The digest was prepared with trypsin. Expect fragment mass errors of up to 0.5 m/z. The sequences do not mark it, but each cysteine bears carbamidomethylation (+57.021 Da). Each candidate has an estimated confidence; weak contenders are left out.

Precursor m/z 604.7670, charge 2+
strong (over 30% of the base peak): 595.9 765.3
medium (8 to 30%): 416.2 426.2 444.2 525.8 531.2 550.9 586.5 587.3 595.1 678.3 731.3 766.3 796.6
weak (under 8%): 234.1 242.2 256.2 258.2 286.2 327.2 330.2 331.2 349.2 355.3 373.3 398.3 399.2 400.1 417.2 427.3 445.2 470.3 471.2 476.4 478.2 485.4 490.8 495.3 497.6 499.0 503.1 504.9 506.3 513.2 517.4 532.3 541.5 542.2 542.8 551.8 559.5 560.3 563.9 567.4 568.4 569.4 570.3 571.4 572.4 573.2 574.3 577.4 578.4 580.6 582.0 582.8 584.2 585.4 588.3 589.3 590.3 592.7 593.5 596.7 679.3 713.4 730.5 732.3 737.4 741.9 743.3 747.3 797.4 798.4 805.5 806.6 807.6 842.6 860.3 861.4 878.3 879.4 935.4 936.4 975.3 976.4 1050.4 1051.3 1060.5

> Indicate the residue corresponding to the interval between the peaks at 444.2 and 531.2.
Subtraction gives 87.0, which matches the residue mass of serine (S) (87.0).

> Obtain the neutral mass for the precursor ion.
Neutral mass: 1207.519 Da; formula: (m/z − 1.00728) × 2.

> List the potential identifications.
* ASDGISAEEDSK (prob. 99%)

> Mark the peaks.
- y2, 234.1
- y3, 349.2
- a5, 416.2
- b5-H2O, 426.2
- b5-H2O iso1, 427.3
- b5, 444.2
- b5 iso1, 445.2
- y4, 478.2
- b6-H2O, 513.2
- y10(2+), 525.8
- b6, 531.2
- b6 iso1, 532.3
- a7, 574.3
- b7-H2O, 584.2
- b7-H2O iso1, 585.4
- y5-H2O, 589.3
- y5-H2O iso1, 590.3
- p-H2O(2+), 595.9
- y6, 678.3
- y6 iso1, 679.3
- b8, 731.3
- b8 iso1, 732.3
- y7-H2O, 747.3
- y7, 765.3
- y7 iso1, 766.3
- y8, 878.3
- y8 iso1, 879.4
- y9, 935.4
- y9 iso1, 936.4
- b10, 975.3
- b10 iso1, 976.4
- y10, 1050.4
- y10 iso1, 1051.3